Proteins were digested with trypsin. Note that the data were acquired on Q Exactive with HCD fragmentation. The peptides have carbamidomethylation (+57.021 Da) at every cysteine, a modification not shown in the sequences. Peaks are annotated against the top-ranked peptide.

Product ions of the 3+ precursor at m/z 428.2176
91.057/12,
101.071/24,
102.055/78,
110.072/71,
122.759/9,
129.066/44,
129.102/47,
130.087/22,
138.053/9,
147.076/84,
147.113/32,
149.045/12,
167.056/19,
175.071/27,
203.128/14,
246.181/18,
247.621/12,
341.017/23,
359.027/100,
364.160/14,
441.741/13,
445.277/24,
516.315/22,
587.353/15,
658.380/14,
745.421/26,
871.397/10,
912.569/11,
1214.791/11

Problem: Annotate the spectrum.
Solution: 147.113 [y1 +K] | 246.181 [y2 +V] | 445.277 [y4 +AQ] | 516.315 [y5 +A] | 587.353 [y6 +A] | 658.380 [y7 +A] | 745.421 [y8 +S] | 441.741 [y9^2+ +H] | 175.071 [b2 +SS] | 129.102 [y1-H2O] | 130.087 [y1-NH3] | 147.076 [a2] | 364.160 [internal PEH] | 101.071 [immonium Q] | 102.055 [immonium E] | 110.072 [immonium H]

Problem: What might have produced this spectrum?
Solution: SSPEHSAAAAQVK
Estimated confidence: 0.99